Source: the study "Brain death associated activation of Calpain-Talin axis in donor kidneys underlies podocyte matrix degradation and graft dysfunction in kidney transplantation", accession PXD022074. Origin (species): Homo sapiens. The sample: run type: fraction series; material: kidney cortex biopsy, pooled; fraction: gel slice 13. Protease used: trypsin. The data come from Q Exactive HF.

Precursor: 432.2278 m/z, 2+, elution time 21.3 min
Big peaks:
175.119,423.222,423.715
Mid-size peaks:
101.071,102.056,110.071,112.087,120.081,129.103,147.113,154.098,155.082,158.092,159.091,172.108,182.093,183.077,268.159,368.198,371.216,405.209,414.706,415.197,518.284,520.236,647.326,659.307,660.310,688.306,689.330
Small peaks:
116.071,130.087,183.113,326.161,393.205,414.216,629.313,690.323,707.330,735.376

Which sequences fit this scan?
#1 QAEFGRR	fairly confident, 90%

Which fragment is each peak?
175.119: y1, 268.159: y4++, 368.198: y6++, 689.330: b6, 158.092: y1-NH3, 371.216: y3-NH3, 518.284: y4-NH3, 647.326: y5-NH3, 182.093: b2-H2O, 183.077: b2-NH3, 101.071: a1, 172.108: a2, 423.222: parent-H2O++, 423.715: parent-NH3++, 102.056: imm E, 112.087: imm R-NH3, 120.081: imm F